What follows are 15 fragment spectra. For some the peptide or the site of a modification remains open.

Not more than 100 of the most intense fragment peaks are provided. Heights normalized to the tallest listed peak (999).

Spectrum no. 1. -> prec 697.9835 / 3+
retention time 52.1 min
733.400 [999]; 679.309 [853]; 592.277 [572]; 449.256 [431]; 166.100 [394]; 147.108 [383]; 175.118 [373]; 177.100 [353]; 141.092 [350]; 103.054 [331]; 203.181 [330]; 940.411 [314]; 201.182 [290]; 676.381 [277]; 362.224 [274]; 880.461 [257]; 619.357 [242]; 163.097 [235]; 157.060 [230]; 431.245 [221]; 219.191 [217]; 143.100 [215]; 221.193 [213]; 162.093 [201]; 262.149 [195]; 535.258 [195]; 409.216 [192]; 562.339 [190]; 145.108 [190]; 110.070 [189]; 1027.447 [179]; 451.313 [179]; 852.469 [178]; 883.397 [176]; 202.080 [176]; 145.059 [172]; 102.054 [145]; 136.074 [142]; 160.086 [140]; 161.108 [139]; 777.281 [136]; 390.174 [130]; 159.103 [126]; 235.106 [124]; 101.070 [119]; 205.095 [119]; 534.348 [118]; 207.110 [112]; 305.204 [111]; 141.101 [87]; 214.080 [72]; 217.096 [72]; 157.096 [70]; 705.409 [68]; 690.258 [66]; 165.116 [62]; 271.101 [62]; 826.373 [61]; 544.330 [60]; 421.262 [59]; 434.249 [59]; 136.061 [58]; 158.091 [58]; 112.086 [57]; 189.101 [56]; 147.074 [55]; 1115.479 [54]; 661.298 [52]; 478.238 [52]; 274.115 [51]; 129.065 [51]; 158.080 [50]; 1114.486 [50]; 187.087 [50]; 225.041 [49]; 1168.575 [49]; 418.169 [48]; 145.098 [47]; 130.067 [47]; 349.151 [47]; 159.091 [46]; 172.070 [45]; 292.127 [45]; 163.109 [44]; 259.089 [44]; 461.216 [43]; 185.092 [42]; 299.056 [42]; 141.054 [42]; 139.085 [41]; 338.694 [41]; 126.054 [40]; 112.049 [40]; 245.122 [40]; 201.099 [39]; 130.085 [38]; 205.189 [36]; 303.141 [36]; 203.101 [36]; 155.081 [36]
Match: [iTRAQ8plex]-GSLGGGFSSGGFSGGS[Phospho]FSR
How sure: 99%
Other possibilities: n/a
Interpreted peaks: 733.400 = b6 | 679.309 = y7-H3PO4 | 592.277 = y6-H3PO4 | 449.256 = b2 | 175.118 = y1 | 940.411 = y10-H3PO4 | 676.381 = b5 | 362.224 = b1 | 880.461 = b7 | 619.357 = b4 | 431.245 = b2-H2O | 262.149 = y2 | 535.258 = y5-H3PO4 | 409.216 = y3 | 562.339 = b3 | 1027.447 = y11-H3PO4 | 883.397 = y9-H3PO4 | 202.080 = internal SGG | 777.281 = y7 | 534.348 = a3 | 705.409 = a6 | 690.258 = y6 | 826.373 = y8-H3PO4 | 544.330 = b3-H2O | 421.262 = a2 | 158.091 = y1-NH3 | 112.086 = imm R-NH3 | 1115.479 = y12-H3PO4 isotope | 478.238 = y4-H3PO4 | 274.115 = internal GFS-H2O | 1114.486 = y12-H3PO4 | 1168.575 = b11 | 172.070 = internal GGG | 292.127 = internal GFS | 245.122 = y2-NH3

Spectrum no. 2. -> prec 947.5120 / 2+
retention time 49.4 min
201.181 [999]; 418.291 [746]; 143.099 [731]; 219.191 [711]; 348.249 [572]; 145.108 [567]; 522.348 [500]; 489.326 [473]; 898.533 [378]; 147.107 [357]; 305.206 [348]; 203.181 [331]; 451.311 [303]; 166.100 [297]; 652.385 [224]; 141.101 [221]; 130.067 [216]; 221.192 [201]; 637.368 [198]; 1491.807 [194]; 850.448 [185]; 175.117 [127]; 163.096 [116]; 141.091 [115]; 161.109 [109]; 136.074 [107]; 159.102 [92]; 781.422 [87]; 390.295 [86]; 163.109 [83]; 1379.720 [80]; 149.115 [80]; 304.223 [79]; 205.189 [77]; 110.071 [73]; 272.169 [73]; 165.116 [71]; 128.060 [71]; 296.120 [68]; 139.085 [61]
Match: [iTRAQ8plex]-LAYES[Phospho]PVIDAK[iTRAQ8plex]
How sure: 99%
Other possibilities: n/a
Interpreted peaks: 418.291 = b1 | 522.348 = y2 | 489.326 = b2 | 305.206 = intact tag | 451.311 = y1 | 652.385 = b3 | 637.368 = y3 | 850.448 = b5-H3PO4 | 136.074 = imm Y | 781.422 = b4 | 390.295 = a1

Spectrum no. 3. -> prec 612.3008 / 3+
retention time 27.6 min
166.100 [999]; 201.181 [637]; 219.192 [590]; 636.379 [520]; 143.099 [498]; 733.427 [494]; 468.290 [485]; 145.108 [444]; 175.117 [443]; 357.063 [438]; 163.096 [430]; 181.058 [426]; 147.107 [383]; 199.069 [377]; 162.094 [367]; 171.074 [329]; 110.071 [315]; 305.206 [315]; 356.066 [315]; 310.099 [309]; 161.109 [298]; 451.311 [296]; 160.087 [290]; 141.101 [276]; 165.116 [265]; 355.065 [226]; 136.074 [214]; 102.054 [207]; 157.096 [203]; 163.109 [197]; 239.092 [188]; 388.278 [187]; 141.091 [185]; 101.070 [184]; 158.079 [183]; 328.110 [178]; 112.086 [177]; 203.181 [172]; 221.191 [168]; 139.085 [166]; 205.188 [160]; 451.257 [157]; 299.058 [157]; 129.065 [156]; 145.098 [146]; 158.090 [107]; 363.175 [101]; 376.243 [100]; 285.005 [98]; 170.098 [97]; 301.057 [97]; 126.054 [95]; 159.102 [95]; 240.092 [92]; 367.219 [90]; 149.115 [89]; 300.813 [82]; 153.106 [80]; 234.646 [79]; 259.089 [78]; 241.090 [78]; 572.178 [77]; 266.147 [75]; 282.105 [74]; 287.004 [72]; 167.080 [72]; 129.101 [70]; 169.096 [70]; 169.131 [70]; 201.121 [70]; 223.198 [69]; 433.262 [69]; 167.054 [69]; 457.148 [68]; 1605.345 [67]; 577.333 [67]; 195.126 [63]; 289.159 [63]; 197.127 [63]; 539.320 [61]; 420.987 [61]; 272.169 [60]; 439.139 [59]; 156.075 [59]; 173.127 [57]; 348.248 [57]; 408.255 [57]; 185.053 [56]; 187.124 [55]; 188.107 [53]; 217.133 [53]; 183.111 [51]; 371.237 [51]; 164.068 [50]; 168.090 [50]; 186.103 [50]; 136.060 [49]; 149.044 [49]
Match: [Acetyl]-SS[Phospho]EEDK[iTRAQ8plex]PPAPPVR
How sure: 60%
Other possibilities: [Acetyl]-S[Phospho]SEEDK[iTRAQ8plex]PPAPPVR [40%]
The site of the modification is ambiguous.
Interpreted peaks (top candidate): 636.379 = y6 | 733.427 = y7 | 468.290 = y4 | 175.117 = y1 | 199.069 = b2-H3PO4 | 102.054 = a1 | 328.110 = b3-H3PO4 | 112.086 = imm R-NH3 | 451.257 = y4-NH3 | 158.090 = y1-NH3 | 367.219 = y7 2+ | 234.646 = y4 2+ | 572.178 = b5-H3PO4 | 457.148 = b4-H3PO4 | 539.320 = y5 | 371.237 = y3

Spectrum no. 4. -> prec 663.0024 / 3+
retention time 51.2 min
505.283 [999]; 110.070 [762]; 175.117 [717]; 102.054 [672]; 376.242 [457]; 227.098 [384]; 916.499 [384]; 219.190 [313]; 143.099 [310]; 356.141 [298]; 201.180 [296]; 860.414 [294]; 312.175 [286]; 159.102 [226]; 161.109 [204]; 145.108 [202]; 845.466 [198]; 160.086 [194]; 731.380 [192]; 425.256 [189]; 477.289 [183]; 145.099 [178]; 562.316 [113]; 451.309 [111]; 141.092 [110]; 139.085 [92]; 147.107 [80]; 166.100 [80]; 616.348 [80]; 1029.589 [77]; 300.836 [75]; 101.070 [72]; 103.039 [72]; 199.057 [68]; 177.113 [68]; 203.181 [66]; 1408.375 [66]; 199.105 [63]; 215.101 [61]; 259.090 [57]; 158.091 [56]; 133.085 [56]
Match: [iTRAQ8plex]-AEPEELASLT[Phospho]HLHR
How sure: 70%
Other possibilities: [iTRAQ8plex]-AEPEELAS[Phospho]LTHLHR [30%]
The site of the modification is ambiguous.
Interpreted peaks (top candidate): 505.283 = b2 | 110.070 = imm H | 175.117 = y1 | 102.054 = imm E | 376.242 = b1 | 227.098 = internal EP | 916.499 = y8-H3PO4 | 356.141 = internal EPE | 860.414 = b5 | 312.175 = y2 | 845.466 = y7-H3PO4 | 731.380 = b4 | 425.256 = y3 | 477.289 = a2 | 562.316 = y4 | 1029.589 = y9-H3PO4 | 199.105 = internal EP-CO | 259.090 = internal EE | 158.091 = y1-NH3

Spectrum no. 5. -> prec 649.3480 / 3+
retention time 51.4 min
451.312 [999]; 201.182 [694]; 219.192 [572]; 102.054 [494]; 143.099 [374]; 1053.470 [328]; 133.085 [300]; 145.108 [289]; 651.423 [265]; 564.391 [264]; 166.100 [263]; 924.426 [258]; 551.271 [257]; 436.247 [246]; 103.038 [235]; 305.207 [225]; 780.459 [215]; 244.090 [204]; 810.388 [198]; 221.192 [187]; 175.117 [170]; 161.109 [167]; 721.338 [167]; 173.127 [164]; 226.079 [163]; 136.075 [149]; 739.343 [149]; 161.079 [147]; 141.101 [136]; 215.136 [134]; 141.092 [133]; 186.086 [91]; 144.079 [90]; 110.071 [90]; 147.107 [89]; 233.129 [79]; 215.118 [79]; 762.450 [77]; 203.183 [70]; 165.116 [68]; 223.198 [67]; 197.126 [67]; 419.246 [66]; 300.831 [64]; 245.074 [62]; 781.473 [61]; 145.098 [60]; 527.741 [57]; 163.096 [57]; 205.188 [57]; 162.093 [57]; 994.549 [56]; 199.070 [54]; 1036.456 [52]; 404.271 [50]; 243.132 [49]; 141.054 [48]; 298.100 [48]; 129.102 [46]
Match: [iTRAQ8plex]-MDSTANELESIK[iTRAQ8plex]
How sure: 99%
Other possibilities: n/a
Interpreted peaks: 451.312 = y1 | 102.054 = imm E | 1053.470 = b7 | 651.423 = y3 | 564.391 = y2 | 924.426 = b6 | 551.271 = b2 | 436.247 = b1 | 305.207 = intact tag | 780.459 = y4 | 810.388 = b5 | 721.338 = b4-H2O | 739.343 = b4 | 762.450 = y4-H2O

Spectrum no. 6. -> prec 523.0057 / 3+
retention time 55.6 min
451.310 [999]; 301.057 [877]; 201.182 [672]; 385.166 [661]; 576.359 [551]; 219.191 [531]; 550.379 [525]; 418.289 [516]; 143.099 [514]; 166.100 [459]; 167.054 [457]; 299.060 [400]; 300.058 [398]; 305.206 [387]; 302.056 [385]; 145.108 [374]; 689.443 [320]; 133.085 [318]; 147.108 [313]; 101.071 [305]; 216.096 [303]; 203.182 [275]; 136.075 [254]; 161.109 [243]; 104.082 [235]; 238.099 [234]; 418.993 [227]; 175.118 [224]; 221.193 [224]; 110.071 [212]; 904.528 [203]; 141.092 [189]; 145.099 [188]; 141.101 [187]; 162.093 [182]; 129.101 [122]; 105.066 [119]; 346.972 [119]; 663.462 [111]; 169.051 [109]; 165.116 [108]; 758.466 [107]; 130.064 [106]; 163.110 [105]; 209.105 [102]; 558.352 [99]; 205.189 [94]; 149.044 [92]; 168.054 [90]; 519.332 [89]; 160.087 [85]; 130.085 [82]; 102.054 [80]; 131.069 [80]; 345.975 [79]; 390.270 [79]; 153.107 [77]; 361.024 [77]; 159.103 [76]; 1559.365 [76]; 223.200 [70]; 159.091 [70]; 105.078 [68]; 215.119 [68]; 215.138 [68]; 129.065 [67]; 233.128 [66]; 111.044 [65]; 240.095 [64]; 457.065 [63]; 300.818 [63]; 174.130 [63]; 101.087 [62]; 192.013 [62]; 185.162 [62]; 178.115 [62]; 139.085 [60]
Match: [iTRAQ8plex]-ITGLSQIVK[iTRAQ8plex]
How sure: 99%
Other possibilities: n/a
Interpreted peaks: 451.310 = y1 | 576.359 = b3 | 550.379 = y2 | 418.289 = b1 | 305.206 = intact tag | 689.443 = b4 | 101.071 = imm Q | 904.528 = b6 | 663.462 = y3 | 758.466 = b5-H2O | 558.352 = b3-H2O | 519.332 = b2

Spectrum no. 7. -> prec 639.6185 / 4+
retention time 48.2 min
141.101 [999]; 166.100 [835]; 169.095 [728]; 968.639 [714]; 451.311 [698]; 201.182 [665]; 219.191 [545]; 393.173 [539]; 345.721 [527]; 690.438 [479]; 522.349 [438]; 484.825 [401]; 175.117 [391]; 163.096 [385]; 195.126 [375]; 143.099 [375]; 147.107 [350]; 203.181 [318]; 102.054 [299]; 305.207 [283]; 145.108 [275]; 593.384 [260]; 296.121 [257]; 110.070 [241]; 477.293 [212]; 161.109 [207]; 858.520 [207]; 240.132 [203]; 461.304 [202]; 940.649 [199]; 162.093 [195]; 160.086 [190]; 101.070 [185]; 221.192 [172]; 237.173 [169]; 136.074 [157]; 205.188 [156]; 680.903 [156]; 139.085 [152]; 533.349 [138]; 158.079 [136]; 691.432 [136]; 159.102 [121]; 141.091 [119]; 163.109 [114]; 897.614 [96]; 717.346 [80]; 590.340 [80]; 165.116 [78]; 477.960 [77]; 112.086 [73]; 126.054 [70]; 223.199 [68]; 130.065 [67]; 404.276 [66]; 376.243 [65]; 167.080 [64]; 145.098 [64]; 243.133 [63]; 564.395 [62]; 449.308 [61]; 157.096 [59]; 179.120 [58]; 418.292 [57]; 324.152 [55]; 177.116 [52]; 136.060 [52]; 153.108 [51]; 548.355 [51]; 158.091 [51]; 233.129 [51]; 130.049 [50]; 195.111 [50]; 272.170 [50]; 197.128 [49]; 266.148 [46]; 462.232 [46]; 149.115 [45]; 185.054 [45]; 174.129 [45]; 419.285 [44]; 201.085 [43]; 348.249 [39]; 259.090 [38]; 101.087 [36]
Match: [iTRAQ8plex]-RPLILAPPES[Phospho]PAAPAPAAK[iTRAQ8plex]
How sure: 90%
Other possibilities: n/a
Interpreted peaks: 968.639 = b6 | 451.311 = y1 | 345.721 = y4 2+ | 690.438 = y4 | 522.349 = y2 | 484.825 = b6 2+ | 102.054 = imm E | 305.207 = intact tag | 593.384 = y3 | 858.520 = y6 | 240.132 = internal PAA | 461.304 = b1 | 940.649 = a6 | 680.903 = b10-H3PO4 2+ | 533.349 = b7 2+ | 897.614 = b5 | 112.086 = imm R-NH3 | 449.308 = b5 2+ | 324.152 = internal PPE | 266.148 = internal APP

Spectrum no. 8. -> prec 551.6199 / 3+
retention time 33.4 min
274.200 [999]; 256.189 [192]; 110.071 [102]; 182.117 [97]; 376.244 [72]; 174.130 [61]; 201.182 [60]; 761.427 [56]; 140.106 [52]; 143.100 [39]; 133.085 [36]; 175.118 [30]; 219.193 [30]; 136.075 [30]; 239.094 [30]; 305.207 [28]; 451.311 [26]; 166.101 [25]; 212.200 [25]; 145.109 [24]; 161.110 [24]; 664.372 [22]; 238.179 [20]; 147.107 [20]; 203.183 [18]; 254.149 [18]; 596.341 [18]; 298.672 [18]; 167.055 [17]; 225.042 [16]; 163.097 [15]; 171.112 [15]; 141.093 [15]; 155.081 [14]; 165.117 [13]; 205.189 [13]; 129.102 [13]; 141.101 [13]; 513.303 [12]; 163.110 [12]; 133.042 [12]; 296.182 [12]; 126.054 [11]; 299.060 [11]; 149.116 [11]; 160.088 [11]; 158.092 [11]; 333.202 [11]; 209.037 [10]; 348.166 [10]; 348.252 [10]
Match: [iTRAQ8plex]-AHT[Phospho]PTPGVYLGR
How sure: 90%
Other possibilities: [iTRAQ8plex]-AHTPT[Phospho]PGVYLGR [10%]
The site of the modification is ambiguous.
Interpreted peaks (top candidate): 110.071 = imm H | 376.244 = b1 | 761.427 = y7 | 175.118 = y1 | 136.075 = imm Y | 664.372 = y6 | 596.341 = b3-H3PO4 | 298.672 = b3-H3PO4 2+ | 513.303 = b2 | 158.092 = y1-NH3 | 348.252 = a1

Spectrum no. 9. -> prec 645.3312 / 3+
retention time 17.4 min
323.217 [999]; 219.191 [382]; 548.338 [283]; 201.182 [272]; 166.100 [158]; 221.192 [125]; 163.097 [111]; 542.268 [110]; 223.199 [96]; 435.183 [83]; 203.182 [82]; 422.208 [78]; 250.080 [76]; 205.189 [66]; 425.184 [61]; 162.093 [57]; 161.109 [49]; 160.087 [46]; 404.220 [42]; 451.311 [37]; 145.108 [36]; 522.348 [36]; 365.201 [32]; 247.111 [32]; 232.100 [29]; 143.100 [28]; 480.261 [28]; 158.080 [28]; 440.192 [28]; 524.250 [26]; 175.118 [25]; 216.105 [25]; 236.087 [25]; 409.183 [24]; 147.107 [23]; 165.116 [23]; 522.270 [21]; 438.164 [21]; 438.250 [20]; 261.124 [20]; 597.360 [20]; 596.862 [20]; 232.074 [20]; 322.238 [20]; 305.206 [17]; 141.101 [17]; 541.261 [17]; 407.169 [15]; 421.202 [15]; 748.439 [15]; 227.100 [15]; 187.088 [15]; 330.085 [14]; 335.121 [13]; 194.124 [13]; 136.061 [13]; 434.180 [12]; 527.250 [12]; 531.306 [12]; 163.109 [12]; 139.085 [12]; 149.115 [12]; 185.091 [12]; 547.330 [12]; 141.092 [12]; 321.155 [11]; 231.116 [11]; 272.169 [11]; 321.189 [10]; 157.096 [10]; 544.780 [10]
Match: [iTRAQ8plex]-RSNS[Phospho]LDEPEAK[iTRAQ8plex]
How sure: 80%
Other possibilities: [iTRAQ8plex]-RS[Phospho]NSLDEPEAK[iTRAQ8plex] [10%]
The site of the modification is ambiguous.
Interpreted peaks (top candidate): 548.338 = b2 | 451.311 = y1 | 522.348 = y2 | 480.261 = b6-H3PO4 2+ | 748.439 = y4 | 544.780 = b7-H3PO4 2+

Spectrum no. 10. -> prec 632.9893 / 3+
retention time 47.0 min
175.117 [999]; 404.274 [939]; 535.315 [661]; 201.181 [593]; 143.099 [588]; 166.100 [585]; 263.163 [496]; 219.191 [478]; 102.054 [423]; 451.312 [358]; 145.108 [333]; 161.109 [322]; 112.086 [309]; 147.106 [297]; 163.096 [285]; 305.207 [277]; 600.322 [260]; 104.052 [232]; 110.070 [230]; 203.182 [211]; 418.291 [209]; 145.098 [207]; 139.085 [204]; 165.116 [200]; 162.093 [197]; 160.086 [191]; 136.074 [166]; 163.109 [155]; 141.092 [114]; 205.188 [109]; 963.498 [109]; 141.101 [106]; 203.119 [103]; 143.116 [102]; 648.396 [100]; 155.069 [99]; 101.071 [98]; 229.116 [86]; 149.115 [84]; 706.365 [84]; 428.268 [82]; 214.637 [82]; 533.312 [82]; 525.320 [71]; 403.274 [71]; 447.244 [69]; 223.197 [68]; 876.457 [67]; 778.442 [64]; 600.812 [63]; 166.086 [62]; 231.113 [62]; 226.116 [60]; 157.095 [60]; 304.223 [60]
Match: [iTRAQ8plex]-VMIEEGLES[Phospho]PPRR
How sure: 99%
Other possibilities: n/a
Interpreted peaks: 175.117 = y1 | 404.274 = b1 | 535.315 = b2 | 263.163 = y4 2+ | 102.054 = imm E | 112.086 = imm R-NH3 | 305.207 = intact tag | 600.322 = precursor-H3PO4 3+ | 104.052 = imm M | 963.498 = b6 | 648.396 = b3 | 428.268 = y3 | 214.637 = y3 2+ | 525.320 = y4 | 447.244 = y8-H3PO4 2+

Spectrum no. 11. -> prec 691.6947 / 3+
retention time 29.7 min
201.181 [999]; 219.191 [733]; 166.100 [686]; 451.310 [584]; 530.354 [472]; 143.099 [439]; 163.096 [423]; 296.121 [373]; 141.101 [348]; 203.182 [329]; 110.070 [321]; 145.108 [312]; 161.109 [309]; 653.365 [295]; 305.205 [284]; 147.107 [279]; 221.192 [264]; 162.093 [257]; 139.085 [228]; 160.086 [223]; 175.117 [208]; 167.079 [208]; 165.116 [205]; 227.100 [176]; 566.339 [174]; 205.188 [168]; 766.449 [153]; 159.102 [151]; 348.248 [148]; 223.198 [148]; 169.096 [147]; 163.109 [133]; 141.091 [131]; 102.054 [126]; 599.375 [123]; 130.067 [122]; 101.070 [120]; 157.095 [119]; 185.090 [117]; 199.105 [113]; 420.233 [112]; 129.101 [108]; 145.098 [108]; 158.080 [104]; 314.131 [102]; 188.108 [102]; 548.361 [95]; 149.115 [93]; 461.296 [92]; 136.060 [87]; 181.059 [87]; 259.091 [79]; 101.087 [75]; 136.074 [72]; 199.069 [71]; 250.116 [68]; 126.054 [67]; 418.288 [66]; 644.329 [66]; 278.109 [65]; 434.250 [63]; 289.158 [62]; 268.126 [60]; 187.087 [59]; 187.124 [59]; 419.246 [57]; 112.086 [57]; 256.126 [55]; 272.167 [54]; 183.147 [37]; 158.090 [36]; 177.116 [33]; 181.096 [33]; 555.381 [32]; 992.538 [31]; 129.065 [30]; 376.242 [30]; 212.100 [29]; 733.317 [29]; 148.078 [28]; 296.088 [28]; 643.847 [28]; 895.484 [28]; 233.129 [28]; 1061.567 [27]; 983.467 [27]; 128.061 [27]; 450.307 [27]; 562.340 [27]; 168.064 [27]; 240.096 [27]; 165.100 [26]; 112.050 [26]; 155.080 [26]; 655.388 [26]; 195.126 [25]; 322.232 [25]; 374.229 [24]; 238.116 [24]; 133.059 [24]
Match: [Acetyl]-SSPAPK[iTRAQ8plex]S[Phospho]PELSDK[iTRAQ8plex]
How sure: 80%
Other possibilities: [Acetyl]-SS[Phospho]PAPK[iTRAQ8plex]SPELSDK[iTRAQ8plex] [10%]
The site of the modification is ambiguous.
Interpreted peaks (top candidate): 451.310 = y1 | 296.121 = b3-H2O | 653.365 = y3 | 305.205 = intact tag | 566.339 = y2 | 766.449 = y4 | 102.054 = a1 | 314.131 = b3 | 199.069 = b2-H2O | 992.538 = y6 | 895.484 = y5 | 1061.567 = y7-H3PO4

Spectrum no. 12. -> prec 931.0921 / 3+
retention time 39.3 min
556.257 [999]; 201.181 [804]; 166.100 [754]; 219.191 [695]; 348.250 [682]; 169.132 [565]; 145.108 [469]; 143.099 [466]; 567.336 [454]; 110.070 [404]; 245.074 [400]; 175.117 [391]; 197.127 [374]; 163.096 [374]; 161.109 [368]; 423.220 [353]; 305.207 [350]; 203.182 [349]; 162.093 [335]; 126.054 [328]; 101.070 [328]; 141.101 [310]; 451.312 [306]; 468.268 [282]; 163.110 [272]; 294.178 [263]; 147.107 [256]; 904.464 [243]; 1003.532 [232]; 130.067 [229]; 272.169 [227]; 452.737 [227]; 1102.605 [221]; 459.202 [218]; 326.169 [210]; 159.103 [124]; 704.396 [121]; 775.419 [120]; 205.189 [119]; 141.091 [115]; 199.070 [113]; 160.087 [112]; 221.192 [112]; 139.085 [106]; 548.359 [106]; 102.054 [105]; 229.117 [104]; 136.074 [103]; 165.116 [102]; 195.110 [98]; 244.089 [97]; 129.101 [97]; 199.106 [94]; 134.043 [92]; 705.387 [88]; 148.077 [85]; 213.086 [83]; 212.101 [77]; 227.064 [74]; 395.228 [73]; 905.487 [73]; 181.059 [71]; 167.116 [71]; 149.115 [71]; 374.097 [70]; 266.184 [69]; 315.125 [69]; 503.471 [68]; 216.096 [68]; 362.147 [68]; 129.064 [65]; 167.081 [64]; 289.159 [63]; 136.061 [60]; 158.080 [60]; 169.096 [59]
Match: [iTRAQ8plex]-YVHAEVVQEGNEDM[Oxidation]AQDPPVED
How sure: 90%
Other possibilities: n/a
Interpreted peaks: 556.257 = y5 | 567.336 = b2 | 110.070 = imm H | 245.074 = y2-H2O | 423.220 = internal PPVE | 305.207 = intact tag | 101.070 = imm Q | 468.268 = b1 | 294.178 = internal PPV | 904.464 = b5 | 1003.532 = b6 | 452.737 = b5 2+ | 1102.605 = b7 | 459.202 = y4 | 326.169 = internal PVE | 704.396 = b3 | 775.419 = b4 | 102.054 = imm E | 136.074 = imm Y | 134.043 = y1 | 315.125 = internal QEG | 362.147 = y3

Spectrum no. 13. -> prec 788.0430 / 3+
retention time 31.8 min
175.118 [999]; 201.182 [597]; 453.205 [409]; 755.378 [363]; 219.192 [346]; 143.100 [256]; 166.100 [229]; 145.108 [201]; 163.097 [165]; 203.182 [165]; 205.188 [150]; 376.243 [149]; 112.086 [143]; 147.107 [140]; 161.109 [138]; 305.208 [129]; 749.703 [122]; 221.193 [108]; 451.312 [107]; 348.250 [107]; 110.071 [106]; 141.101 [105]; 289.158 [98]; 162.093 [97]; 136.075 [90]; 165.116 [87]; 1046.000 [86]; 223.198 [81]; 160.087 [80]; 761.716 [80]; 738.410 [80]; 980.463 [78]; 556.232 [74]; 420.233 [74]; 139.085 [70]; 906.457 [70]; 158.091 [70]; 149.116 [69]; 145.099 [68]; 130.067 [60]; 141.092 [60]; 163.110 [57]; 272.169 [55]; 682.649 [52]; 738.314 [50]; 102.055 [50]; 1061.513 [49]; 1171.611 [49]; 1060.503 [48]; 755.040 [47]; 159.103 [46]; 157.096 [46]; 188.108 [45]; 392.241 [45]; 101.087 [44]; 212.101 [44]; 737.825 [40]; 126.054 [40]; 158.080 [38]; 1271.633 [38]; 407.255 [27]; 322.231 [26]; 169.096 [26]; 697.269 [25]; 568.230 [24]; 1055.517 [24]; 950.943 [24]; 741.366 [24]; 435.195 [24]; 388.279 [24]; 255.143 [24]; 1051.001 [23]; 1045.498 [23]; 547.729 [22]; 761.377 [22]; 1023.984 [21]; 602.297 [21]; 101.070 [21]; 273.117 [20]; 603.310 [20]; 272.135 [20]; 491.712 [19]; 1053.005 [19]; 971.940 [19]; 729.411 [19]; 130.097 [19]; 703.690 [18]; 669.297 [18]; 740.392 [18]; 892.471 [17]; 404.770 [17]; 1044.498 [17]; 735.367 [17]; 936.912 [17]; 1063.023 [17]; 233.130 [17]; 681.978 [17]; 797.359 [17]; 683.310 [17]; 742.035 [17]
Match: [iTRAQ8plex]-AK[iTRAQ8plex]S[Phospho]FEEREEDYDR
How sure: 99%
Other possibilities: n/a
Interpreted peaks: 175.118 = y1 | 453.205 = y3 | 755.378 = precursor-H3PO4 3+ | 376.243 = b1 | 112.086 = imm R-NH3 | 305.208 = intact tag | 348.250 = a1 | 136.075 = imm Y | 556.232 = y8 2+ | 906.457 = b10-H3PO4 2+ | 158.091 = y1-NH3 | 102.055 = imm E | 697.269 = y5 | 568.230 = y4 | 435.195 = y3-H2O | 1045.498 = b12-H3PO4 2+ | 273.117 = y2-NH3 | 272.135 = y2-H2O | 491.712 = y7 2+ | 404.770 = b2 2+

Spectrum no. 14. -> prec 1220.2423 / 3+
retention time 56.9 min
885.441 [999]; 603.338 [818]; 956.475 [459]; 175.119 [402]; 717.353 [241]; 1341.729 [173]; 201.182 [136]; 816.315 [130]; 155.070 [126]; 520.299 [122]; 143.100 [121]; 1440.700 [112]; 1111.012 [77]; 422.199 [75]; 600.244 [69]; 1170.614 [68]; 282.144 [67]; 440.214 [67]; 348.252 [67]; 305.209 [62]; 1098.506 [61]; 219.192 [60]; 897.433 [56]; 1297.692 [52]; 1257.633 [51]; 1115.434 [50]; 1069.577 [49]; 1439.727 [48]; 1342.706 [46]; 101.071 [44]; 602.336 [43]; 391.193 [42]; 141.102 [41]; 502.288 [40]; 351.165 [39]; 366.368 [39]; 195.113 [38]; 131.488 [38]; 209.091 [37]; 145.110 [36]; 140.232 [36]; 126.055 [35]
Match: [iTRAQ8plex]-SQT[Phospho]PVSNLVEPPSSAC[Carbamidomethyl]SEFSTLAPAPTQTDR
How sure: 85%
Other possibilities: n/a
Interpreted peaks: 885.441 = y8 | 603.338 = b3-H3PO4 | 956.475 = y9 | 175.119 = y1 | 717.353 = y6 | 1341.729 = b10-H3PO4 | 520.299 = b2 | 600.244 = internal PPSSAC[Carbamidomethyl] | 1170.614 = y11 | 282.144 = internal PPS | 440.214 = internal PPSSA | 1098.506 = b7 | 897.433 = b5 | 1257.633 = y12 | 1069.577 = y10 | 1439.727 = b10 | 101.071 = imm Q | 391.193 = y3 | 502.288 = b2-H2O | 195.113 = internal PP

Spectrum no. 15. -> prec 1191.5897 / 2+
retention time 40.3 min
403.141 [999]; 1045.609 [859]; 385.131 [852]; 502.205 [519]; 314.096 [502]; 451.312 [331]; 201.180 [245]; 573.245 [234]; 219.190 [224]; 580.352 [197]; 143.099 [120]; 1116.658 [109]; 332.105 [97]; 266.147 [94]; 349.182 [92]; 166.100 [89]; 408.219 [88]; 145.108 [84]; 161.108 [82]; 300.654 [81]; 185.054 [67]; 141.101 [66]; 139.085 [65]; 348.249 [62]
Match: [Acetyl]-SDSAVATSAS[Phospho]PVAAPPATVEK[iTRAQ8plex]
How sure: 75%
Other possibilities: [Acetyl]-SDSAVATS[Phospho]ASPVAAPPATVEK[iTRAQ8plex] [10%]; [Acetyl]-SDSAVAT[Phospho]SASPVAAPPATVEK[iTRAQ8plex] [5%]
The site of the modification is ambiguous.
Interpreted peaks (top candidate): 403.141 = b4 | 1045.609 = y7 | 385.131 = b4-H2O | 502.205 = b5 | 314.096 = b3-H2O | 451.312 = y1 | 573.245 = b6 | 580.352 = y2 | 1116.658 = y8 | 332.105 = b3 | 266.147 = internal APP

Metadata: The biological material was derived from Drosophila melanogaster. Conditions of this sample: material: male reproductive system (testis, accessory gland, ejaculatory duct, ejaculatory bulb); extract: TiO2 phosphopeptide enrichment; mixed conditions: Wolbachia wMel-infected and uninfected males, 3 replicates each. Digestion of the proteins employed trypsin. Spectra were acquired by HCD fragmentation; the instrument was Q Exactive HF.